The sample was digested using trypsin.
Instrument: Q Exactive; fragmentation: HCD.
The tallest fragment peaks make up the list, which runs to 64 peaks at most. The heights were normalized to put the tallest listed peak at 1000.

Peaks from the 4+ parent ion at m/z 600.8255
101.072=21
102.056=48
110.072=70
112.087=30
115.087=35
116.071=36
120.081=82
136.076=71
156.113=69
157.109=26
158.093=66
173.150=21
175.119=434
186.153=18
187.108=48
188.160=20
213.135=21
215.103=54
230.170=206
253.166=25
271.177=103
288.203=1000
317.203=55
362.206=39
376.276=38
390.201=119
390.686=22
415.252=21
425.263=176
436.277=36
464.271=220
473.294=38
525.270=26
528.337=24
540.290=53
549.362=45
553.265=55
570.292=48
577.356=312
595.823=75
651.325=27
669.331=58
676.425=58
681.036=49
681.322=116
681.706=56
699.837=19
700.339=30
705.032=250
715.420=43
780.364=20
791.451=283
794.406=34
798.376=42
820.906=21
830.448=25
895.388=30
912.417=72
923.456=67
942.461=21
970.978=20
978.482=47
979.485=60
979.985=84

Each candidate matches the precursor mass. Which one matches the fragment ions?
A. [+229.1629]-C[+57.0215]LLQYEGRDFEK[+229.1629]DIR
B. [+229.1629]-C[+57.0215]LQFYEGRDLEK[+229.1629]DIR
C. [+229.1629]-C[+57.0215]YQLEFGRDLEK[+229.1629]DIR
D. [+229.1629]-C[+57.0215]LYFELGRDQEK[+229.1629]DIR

C, which is [+229.1629]-C[+57.0215]YQLEFGRDLEK[+229.1629]DIR.

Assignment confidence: 99%
Labelled peaks:
Q immonium 101.072
E immonium 102.056
R-NH3 immonium 112.087
F immonium 120.081
Y immonium 136.076
y1-H2O 157.109
y1-NH3 158.093
y1 175.119
intact tag 230.170
y2-NH3 271.177
y2 288.203
a1 362.206
b1 390.201
int. K[+229.1629]D 473.294
a2 525.270
b2 553.265
b3 681.322
b9 2+ 699.837
b9 2+ 13C 700.339
b13 3+ 705.032
int. DLEK[+229.1629] 715.420
b4 794.406
b11 2+ 820.906
b5 923.456